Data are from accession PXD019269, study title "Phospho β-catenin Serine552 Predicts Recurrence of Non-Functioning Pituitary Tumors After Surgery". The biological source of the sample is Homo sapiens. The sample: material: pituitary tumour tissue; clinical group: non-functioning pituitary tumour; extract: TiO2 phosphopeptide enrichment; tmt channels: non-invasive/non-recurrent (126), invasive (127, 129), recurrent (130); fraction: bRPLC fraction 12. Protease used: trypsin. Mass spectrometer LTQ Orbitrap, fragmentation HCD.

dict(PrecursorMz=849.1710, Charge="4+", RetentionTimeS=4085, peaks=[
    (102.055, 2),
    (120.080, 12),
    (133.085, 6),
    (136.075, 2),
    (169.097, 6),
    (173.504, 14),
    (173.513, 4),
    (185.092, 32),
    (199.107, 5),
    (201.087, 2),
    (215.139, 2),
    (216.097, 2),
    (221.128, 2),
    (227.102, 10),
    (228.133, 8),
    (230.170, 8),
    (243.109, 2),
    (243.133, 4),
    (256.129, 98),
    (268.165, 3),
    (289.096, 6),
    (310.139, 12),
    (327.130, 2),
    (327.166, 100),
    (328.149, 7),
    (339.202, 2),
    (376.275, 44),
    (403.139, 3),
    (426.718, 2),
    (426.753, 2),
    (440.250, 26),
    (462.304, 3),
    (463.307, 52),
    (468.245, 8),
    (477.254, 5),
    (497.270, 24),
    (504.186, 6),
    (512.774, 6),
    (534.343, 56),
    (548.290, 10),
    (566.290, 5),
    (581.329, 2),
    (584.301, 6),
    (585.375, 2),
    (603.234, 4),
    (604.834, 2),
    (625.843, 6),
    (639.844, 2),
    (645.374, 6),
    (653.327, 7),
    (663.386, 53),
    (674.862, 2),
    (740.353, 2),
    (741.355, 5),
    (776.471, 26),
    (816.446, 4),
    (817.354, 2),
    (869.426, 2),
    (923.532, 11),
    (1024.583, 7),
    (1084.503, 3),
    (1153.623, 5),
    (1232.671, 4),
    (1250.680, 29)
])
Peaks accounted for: 376.275 y1 +K(+229.16); 463.307 y2 +S; 534.343 y3 +A; 663.386 y4 +E; 776.471 y5 +L; 923.532 y6 +F; 1024.583 y7 +T; 1153.623 y8 +E; 1250.680 y9 +P; 625.843 y9^2; 185.092 b2 +(+42.01)-AA; 256.129 b3 +A; 327.166 b4 +A; 440.250 b5 +L; 497.270 b6 +G; 584.301 b7 +S; 645.374 y4-18; 1232.671 y9-18; 566.290 b7-18; 653.327 b8-18; 740.353 b9-18; 228.133 a3; 169.097 int. PA; 199.107 int. TP; 201.087 int. AE; 215.139 int. EL-28; 216.097 int. NT; 227.102 int. PE; 243.109 int. QN; 243.133 int. EL; 268.165 int. PAV; 289.096 int. C(+57.02)Q; 310.139 int. TPE-18; 328.149 int. TPE; 339.202 int. PAVA; 403.139 int. C(+57.02)QN; 468.245 int. PAVAE; 504.186 int. C(+57.02)QNT; 581.329 int. PAVAEL; 102.055 imm(E); 120.080 imm(F); 230.170 cleaved tag
Peptide call: (+42.01)-AAAALGSSSGSASPAVAELC(+57.02)QNTPETFLEASK(+229.16) [0.90]
Formula: C141[13C]4H234N37[15N]O53S; Monoisotopic mass: 3392.6609 Da; Precursor error: -1.8 ppm; Cleavages seen: 15 of 31; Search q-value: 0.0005; Organism: Homo sapiens; Precursor neutral mass: 3392.655 Da; Stretches of unproven order: A1-A2, S8-T23